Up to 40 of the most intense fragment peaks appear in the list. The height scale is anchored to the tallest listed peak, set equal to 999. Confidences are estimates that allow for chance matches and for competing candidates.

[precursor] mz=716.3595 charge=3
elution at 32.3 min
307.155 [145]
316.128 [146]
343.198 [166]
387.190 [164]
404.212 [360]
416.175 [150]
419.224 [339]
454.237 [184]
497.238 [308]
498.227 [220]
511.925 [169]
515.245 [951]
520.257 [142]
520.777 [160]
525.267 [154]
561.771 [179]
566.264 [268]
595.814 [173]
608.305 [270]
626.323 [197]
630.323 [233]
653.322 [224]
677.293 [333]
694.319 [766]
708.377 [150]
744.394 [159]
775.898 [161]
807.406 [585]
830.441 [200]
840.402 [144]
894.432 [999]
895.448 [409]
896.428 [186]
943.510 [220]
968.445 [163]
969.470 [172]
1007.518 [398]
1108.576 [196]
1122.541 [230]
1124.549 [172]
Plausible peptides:
* LGTDQPLDQATISLQM[Oxidation]GTNK	very strong, 99%
Elemental formula: C89H151N25O34S | Mass error: -0.4 ppm | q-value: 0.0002 | From protein: Calponin-1 (CNN1, Q7YRL2) | Taxon: Ovis aries
Explained peaks:
387.190,b4
404.212,y7^2
416.175,DQAT internal
419.224,y4
497.238,b5-H2O
498.227,b5-NH3
515.245,b5
525.267,PLDQA internal
566.264,y5
630.323,y6-CH4SO
677.293,y6-NH3
694.319,y6
807.406,y7
830.441,y8-CH4SO
840.402,b8
894.432,y8
1007.518,y9
1108.576,y10
1122.541,b11-H2O

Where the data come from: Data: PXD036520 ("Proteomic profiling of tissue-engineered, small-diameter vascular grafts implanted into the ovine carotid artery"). The sample analysed here came from Ovis aries. Enzymatic digestion was performed using trypsin. The mass spectrometer was timsTOF Pro.